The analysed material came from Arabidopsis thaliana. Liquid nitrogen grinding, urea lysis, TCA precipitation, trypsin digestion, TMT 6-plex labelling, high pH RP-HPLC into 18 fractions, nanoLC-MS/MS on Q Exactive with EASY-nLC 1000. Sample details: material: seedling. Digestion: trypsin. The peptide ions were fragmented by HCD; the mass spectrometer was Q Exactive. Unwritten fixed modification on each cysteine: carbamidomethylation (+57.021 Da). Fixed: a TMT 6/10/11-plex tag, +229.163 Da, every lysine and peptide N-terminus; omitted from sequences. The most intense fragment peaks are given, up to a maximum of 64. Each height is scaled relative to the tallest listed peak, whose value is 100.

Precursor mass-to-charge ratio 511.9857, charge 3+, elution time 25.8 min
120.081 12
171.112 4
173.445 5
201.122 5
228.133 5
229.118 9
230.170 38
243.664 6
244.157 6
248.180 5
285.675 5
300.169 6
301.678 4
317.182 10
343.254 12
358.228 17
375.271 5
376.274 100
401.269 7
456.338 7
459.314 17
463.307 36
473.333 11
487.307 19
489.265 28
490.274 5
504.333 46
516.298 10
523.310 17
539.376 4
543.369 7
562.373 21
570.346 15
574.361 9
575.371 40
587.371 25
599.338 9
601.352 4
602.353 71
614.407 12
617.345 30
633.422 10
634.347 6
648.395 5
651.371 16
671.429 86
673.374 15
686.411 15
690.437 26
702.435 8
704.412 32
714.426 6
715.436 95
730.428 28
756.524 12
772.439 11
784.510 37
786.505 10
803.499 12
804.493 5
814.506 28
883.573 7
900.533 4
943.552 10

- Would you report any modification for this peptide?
  Yes, this peptide carries oxidation on M9.

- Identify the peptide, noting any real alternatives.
  LISAGIVQM(ox)K
Confidence: very high

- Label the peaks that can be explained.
  230.170 -> whole tag, 343.254 -> b(1)+, 376.274 -> y(1)+, 456.338 -> b(2)+, 459.314 -> y(2)-CH4SO+, 523.310 -> y(2)+, 543.369 -> b(3)+, 587.371 -> y(3)-CH4SO+, 614.407 -> b(4)+, 634.347 -> y(3)-NH3+, 651.371 -> y(3)+, 671.429 -> b(5)+, 784.510 -> b(6)+, 883.573 -> b(7)+

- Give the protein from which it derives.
  Hsp70-Hsp90 organizing protein 1 (HOP1, Q9LNB6), residues 563 to 572; the same sequence is also encoded elsewhere (other genes: 1).

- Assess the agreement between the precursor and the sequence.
  The deviation from the calculated m/z of 511.9861 is -0.9 ppm.

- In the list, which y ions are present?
  y1, y2 and y3.